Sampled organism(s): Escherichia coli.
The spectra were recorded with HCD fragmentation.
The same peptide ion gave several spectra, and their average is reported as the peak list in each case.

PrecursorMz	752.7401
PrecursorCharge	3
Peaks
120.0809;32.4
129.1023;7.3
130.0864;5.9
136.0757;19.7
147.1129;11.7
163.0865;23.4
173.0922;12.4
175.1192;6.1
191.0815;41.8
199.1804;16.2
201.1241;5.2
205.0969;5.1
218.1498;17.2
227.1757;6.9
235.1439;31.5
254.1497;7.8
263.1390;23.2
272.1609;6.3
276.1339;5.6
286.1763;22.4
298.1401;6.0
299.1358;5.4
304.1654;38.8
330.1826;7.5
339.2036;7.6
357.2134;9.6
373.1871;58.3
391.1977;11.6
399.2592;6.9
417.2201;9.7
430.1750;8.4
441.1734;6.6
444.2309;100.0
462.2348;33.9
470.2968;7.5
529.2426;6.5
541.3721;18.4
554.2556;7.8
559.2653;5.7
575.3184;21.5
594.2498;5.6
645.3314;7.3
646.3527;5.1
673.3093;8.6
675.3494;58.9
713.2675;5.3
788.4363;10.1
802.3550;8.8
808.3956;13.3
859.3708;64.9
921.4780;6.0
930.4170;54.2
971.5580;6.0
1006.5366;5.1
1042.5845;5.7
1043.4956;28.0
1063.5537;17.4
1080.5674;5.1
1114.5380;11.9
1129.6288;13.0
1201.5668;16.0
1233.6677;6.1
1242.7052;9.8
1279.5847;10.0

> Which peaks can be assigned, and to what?
675.35 → y_6
120.08 → imm F
286.18 → b_3
1063.55 → y_10
173.09 → b_2
147.11 → y_1
788.44 → y_7
470.30 → b_5
129.10 → y_1-18
399.26 → b_4
1233.67 → y_12
130.09 → y_1-17
1006.54 → y_9
1080.57 → b_12

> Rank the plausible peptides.
  TAILAPDGGNIGIGFAIPSNMVK (99%)

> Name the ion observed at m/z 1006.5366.
Peak at m/z 1006.5366, assigned y_9: the last 9 residues (FAIPSNMVK), charge 1+.

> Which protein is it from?
Periplasmic serine endoprotease DegP (degP, P0C0V0), residues 252 to 274.

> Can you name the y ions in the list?
y1, y6, y7, y9, y10 and y12.

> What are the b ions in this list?
b2, b3, b4, b5 and b12.